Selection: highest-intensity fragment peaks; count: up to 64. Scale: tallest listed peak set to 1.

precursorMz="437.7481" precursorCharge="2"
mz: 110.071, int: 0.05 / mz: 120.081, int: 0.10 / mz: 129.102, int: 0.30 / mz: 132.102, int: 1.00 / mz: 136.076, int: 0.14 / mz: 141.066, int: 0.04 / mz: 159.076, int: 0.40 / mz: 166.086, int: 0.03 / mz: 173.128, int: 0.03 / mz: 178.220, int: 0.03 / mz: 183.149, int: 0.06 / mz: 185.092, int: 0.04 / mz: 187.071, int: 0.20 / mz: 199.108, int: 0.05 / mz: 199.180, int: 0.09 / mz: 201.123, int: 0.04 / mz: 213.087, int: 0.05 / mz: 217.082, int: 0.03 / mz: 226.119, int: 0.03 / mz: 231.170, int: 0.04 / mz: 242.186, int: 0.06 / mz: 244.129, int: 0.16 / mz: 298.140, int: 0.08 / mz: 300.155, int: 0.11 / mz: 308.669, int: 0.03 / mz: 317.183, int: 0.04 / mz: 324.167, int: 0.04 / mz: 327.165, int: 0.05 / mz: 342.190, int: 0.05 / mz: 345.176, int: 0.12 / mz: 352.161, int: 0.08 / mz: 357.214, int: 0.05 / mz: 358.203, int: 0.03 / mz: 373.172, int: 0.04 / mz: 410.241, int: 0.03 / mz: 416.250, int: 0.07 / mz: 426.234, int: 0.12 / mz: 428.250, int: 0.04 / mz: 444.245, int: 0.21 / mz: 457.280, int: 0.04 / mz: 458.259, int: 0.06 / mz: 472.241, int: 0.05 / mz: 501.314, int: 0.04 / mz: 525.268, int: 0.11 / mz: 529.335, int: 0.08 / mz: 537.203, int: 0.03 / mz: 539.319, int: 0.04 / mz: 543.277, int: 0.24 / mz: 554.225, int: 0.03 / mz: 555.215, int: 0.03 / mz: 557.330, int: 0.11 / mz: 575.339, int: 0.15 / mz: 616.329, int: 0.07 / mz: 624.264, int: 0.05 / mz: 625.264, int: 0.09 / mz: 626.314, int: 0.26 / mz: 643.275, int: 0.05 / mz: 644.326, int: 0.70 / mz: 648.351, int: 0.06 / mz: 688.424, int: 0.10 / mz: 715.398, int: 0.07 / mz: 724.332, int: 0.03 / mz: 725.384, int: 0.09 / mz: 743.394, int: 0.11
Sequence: DAIKDTVL
Reliability: very high, 99%
Chemical formula: C38H67N9O14
Precursor error: +1.0 ppm
Matched intensity: 68%
Bonds covered: 6 of 7
Source protein: Ubiquitin domain-containing protein UBFD1 (UBFD1, O14562)
Order not shown by the fragments: D1-A2
Interpreted peaks:
132.102  y1
231.170  y2
575.339  y5
688.424  y6
187.071  b2
300.155  b3
428.250  b4
543.277  b5
644.326  b6
743.394  b7
557.330  y5-H2O
410.241  b4-H2O
525.268  b5-H2O
626.314  b6-H2O
725.384  b7-H2O
159.076  a2
616.329  a6
715.398  a7
173.128  int(TV-CO)
201.123  int(TV)
217.082  int(DT)
242.186  int(IK)
244.129  int(KD)
327.165  int(KDT-H2O)
345.176  int(KDT)
357.214  int(IKD)
444.245  int(KDTV)
458.259  int(IKDT)

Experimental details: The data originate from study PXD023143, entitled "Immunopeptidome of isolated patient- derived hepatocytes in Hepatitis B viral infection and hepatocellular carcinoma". Sample species: Homo sapiens. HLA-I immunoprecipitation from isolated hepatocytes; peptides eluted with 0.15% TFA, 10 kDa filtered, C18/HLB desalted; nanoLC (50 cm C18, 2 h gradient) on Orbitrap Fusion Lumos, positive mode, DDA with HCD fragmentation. Experimental condition: extract: HLA-I bound peptides (immunoprecipitation). The peptides were not produced by a protease digestion step. The measurements used Orbitrap Fusion Lumos as the mass spectrometer and HCD for fragmentation.